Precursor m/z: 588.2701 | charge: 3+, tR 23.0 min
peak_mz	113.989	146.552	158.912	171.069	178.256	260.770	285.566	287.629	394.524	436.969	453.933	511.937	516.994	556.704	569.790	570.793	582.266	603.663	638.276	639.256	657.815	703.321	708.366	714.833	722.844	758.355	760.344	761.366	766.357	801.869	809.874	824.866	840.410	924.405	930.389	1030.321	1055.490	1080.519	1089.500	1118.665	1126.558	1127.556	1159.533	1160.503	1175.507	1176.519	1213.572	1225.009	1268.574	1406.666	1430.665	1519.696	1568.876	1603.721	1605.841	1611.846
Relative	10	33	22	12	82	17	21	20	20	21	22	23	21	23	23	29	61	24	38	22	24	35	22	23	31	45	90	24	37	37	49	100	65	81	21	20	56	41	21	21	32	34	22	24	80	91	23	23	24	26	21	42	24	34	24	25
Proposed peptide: SGSSNTSTANRSTHNEL
Conf.: confident
Theoretical neutral mass: 1761.7878 Da; Intensity explained: 47%; Protein: Max-interacting protein 1 (MXI1, P50539); Location: 59-75; Organism: Homo sapiens; Observed mass: 1761.788 Da
Peak annotations: 582.266: parent-H2O(3+); 638.276: c7; 657.815: z12(2+); 703.321: c14(2+); 714.833: z13(2+); 722.844: y13(2+); 758.355: z14(2+); 760.344: c15(2+); 766.357: y14(2+); 801.869: z15(2+); 809.874: y15(2+); 824.866: c16(2+); 840.410: z7; 924.405: c10; 1080.519: c11; 1126.558: z10; 1127.556: z10+i; 1213.572: z11; 1268.574: c13; 1519.696: c15

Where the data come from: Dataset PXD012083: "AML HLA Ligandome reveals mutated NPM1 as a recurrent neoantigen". Sampled organism(s): Homo sapiens. The sample: clinical group: acute myeloid leukemia; extract: HLA-bound peptides (immunoprecipitation). Digestion enzyme: none used. Precursors were fragmented using EThcD.